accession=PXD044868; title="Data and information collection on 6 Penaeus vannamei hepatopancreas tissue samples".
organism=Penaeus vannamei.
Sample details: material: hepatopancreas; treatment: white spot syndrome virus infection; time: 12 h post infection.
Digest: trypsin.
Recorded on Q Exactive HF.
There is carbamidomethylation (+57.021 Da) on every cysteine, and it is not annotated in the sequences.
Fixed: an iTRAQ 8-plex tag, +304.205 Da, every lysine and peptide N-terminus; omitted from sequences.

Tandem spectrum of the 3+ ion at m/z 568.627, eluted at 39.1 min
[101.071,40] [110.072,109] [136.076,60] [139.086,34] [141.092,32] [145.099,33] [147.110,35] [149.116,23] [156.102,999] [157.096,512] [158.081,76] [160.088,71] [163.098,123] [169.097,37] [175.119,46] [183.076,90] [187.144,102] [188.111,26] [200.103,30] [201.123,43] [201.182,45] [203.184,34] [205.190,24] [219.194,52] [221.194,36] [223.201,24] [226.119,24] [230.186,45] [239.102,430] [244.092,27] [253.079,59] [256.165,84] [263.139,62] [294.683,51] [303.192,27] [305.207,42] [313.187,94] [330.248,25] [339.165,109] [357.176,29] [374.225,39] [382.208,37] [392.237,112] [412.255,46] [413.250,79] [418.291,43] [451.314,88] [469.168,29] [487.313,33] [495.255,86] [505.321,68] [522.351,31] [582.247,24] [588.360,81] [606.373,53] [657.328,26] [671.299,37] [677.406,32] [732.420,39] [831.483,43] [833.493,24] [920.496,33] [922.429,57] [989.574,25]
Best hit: SITAQDIEDSHLA - leaning, 65%
Observed mass: 1702.859 Da
Assignments: 101.071 = imm Q, 110.072 = imm H, 392.237 = b1, 487.313 = b2-H2O, 505.321 = b2, 588.360 = b3-H2O, 606.373 = b3, 671.299 = y6, 677.406 = b4, 920.496 = b6